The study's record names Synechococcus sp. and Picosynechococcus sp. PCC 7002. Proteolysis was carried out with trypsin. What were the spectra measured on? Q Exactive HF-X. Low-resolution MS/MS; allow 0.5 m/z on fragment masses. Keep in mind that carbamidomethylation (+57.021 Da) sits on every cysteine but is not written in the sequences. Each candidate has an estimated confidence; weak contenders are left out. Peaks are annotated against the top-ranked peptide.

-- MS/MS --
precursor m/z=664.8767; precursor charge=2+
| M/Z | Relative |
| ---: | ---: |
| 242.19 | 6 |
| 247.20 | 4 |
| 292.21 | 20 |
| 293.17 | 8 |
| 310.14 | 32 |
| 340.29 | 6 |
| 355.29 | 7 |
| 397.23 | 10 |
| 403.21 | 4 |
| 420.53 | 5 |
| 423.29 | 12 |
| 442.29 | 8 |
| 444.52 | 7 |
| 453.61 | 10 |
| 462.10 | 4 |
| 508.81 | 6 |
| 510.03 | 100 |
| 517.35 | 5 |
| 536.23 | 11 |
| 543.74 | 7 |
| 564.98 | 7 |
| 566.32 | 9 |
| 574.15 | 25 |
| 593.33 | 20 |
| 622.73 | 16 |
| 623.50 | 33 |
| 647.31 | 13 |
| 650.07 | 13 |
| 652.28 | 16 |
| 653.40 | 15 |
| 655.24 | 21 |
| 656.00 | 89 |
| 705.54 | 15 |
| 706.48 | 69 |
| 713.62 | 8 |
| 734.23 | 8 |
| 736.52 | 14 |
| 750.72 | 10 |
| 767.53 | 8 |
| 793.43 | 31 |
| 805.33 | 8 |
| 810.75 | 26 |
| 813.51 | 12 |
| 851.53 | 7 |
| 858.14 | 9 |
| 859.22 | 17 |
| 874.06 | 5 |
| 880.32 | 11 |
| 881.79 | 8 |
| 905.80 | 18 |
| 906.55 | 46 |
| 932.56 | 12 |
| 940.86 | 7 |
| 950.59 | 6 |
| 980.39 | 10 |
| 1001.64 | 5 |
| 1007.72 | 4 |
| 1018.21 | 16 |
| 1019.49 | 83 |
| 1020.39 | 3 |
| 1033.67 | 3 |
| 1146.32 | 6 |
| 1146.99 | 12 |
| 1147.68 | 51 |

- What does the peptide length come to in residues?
  Length: 12 residues.

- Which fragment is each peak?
  310.14 → y2 +QY
423.29 → y3 +I
536.23 → y4 +L
623.50 → y5 +S
736.52 → y6 +L
932.56 → y8 +PV
397.23 → b4
593.33 → b6 +PV
706.48 → b7 +L
793.43 → b8 +S
906.55 → b9 +L
1019.49 → b10 +I
1147.68 → b11 +Q
292.21 → y2-18
1001.64 → b10-18
656.00 → p-18(2+)
1020.39 → b10 M+1

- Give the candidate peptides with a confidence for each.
  LPDAPVLSLIQY
Estimated probability: 99%
Other contenders: -

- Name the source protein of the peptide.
  Adenine phosphoribosyltransferase (apt, B1XL39, Picosynechococcus sp.), residues 161 to 172.

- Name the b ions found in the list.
  b4, b6, b7, b8, b9, b10 and b11.

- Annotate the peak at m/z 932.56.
  The signal at m/z 932.56 is annotated y8: the last 8 residues (PVLSLIQY), charge 1+.

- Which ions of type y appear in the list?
  y2, y3, y4, y5, y6 and y8.